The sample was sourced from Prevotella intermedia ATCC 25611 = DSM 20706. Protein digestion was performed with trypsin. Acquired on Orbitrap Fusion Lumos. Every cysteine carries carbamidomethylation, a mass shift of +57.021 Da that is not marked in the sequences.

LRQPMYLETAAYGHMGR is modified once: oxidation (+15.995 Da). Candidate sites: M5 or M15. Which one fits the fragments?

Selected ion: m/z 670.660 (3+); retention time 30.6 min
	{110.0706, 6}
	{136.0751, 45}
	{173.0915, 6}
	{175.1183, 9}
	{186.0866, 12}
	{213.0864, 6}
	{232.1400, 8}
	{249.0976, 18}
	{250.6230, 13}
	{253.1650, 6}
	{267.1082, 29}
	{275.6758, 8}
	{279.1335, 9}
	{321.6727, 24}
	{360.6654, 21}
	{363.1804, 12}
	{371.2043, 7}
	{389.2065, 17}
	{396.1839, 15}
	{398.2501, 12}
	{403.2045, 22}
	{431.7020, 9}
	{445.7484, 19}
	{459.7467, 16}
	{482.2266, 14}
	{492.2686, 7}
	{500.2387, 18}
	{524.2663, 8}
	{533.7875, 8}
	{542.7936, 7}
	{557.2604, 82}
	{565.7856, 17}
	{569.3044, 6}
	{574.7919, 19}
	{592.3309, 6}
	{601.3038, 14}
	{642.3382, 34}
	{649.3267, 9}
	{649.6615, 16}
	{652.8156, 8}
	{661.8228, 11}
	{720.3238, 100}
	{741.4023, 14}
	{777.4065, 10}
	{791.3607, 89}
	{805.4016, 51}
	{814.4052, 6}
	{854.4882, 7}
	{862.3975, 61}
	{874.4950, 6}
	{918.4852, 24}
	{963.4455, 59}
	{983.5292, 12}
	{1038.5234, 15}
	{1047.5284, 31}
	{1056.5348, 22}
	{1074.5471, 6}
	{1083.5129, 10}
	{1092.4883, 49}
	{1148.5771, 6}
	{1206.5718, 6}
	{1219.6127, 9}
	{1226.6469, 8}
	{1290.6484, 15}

Agreement with y5 at 557.2604, y6 at 720.3238 and y7 at 791.3607 is found for M5 but not for M15. Site = M5; peptide = LRQPM(ox)YLETAAYGHMGR.

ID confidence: very high, 99%
Peaks accounted for: 110.0706 is imm(H); 136.0751 is imm(Y); 173.0915 is int(TA); 175.1183 is y1; 232.1400 is y2; 250.6230 is y4²⁺; 253.1650 is b2-NH3; 279.1335 is y5²⁺; 321.6727 is b5²⁺; 360.6654 is y6²⁺; 363.1804 is y3; 396.1839 is y7²⁺; 398.2501 is b3; 403.2045 is b6²⁺; 431.7020 is y8²⁺; 459.7467 is b7²⁺; 482.2266 is y9²⁺; 500.2387 is y4; 524.2663 is b8²⁺; 557.2604 is y5; 565.7856 is b9-H2O²⁺; 574.7919 is b9²⁺; 601.3038 is b10-H2O²⁺; 642.3382 is b5; 649.3267 is precursor-CH4SO³⁺; 649.6615 is precursor-CH4SO³⁺ iso1; 720.3238 is y6; 741.4023 is b6-CH4SO; 777.4065 is a6; 791.3607 is y7; 805.4016 is b6; 854.4882 is b7-CH4SO; 862.3975 is y8; 918.4852 is b7; 963.4455 is y9; 983.5292 is b8-CH4SO; 1047.5284 is b8; 1092.4883 is y10; 1148.5771 is b9; 1219.6127 is b10; 1226.6469 is b11-CH4SO; 1290.6484 is b11